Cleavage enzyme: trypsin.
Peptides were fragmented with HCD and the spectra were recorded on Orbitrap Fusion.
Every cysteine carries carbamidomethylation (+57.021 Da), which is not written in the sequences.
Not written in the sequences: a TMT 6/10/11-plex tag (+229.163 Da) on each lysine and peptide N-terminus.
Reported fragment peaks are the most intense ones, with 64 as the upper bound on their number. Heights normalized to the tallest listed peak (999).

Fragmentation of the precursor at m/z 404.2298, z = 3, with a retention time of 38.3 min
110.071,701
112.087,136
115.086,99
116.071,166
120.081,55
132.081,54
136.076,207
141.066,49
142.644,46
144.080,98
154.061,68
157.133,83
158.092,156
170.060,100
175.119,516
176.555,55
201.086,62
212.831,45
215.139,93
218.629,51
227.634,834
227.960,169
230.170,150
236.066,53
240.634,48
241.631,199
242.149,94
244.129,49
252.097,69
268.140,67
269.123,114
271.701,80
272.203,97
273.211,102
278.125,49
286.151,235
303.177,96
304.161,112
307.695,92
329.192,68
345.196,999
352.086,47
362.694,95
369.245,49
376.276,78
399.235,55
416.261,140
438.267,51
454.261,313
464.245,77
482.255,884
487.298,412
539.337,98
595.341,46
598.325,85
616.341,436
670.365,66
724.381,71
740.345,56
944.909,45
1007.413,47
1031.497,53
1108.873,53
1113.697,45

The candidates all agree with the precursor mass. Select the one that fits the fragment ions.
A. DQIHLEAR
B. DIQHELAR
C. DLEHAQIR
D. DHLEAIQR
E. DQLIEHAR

D, peptide DHLEAIQR. Count the b and y ions that match: 2 for A, 2 for B, 6 for C, 11 for D and 2 for E.

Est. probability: 0.99
Assigned peaks: 110.071 immonium H, 112.087 immonium R-NH3, 158.092 y1-NH3, 175.119 y1, 201.086 internal-EA, 230.170 tag ion, 241.631 b2++, 242.149 internal-IQ, 286.151 y2-NH3, 303.177 y2, 345.196 b1, 362.694 b4++, 399.235 y3-NH3, 416.261 y3, 454.261 a2, 464.245 b2-H2O, 482.255 b2, 487.298 y4, 595.341 b3, 598.325 y5-H2O, 616.341 y5, 724.381 b4